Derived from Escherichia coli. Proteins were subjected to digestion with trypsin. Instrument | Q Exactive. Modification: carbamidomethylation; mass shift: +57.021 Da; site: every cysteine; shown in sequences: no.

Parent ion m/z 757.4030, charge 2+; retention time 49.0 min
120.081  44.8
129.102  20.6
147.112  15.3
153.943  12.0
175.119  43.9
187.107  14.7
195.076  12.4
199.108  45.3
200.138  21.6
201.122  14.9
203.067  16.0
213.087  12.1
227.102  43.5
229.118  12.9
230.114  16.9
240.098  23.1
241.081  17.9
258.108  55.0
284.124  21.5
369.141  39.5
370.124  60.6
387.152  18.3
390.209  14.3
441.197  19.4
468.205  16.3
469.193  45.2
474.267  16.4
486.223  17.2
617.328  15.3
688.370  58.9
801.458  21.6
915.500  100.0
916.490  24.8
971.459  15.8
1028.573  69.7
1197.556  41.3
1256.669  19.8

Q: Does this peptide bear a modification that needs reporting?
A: No, there is none to report.

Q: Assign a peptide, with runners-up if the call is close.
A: QEEVINIANIQSR
Estimated probability: 0.99
Could also be: none found

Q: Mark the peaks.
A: y8 at 915.500, y9 at 1028.573, b3-NH3 at 370.124, y6 at 688.370, b2 at 258.108, b4-NH3 at 469.193, y1 at 175.119, b3-H2O at 369.141, b2-H2O at 240.098, y7 at 801.458, b3 at 387.152, b2-NH3 at 241.081, b4 at 486.223, a2 at 230.114, b4-H2O at 468.205, y5 at 617.328, EV-CO internal at 201.122, y3 at 390.209, EV internal at 229.118

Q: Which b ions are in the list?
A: b2, b3 and b4.